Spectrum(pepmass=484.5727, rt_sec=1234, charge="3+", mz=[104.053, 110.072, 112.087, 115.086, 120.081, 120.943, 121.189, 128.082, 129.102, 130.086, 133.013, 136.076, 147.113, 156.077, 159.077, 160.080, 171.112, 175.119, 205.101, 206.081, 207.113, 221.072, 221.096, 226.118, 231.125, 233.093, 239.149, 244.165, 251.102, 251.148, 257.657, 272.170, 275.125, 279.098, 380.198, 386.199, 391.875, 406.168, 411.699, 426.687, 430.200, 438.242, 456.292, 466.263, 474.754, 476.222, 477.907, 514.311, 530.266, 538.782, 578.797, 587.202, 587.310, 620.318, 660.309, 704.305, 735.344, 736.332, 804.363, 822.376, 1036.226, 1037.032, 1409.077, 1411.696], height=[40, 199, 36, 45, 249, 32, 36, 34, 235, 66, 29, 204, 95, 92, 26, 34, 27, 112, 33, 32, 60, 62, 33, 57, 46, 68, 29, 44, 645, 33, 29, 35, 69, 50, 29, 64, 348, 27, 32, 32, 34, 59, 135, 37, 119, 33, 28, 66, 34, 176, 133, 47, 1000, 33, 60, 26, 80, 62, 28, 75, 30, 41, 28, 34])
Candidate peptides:
1. DYPQYRDNKPR, probability 99%
Modified residues: none
Theoretical neutral mass: 1450.6953 Da
Intensity explained: 53%
Bonds covered: 6 of 10
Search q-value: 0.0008
Protein's organism: Homo sapiens
Precursor neutral mass: 1450.696 Da
Peak assignments: 112.087 -> Imm-R-NH3 | 136.076 -> Imm-Y | 175.119 -> y1 | 226.118 -> int(PQ) | 251.102 -> a2 | 257.657 -> y4^2+ | 272.170 -> y2 | 279.098 -> b2 | 391.875 -> y9^3+ | 474.754 -> y7^2+ | 514.311 -> y4 | 530.266 -> y8-NH3^2+ | 538.782 -> y8^2+ | 578.797 -> y9-NH3^2+ | 587.310 -> y9^2+ | 660.309 -> int(PQYRD)

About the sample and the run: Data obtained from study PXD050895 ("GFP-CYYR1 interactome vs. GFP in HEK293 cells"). The biological source of the sample is Homo sapiens. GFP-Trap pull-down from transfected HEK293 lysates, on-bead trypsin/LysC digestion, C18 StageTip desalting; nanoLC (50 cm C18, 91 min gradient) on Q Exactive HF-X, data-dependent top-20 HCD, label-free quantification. Sample conditions: strain: HEK293; material: cell lysate; extract: GFP-Trap affinity pull-down. The digestion used trypsin. Tandem mass spectra were obtained on Q Exactive HF-X by means of HCD fragmentation.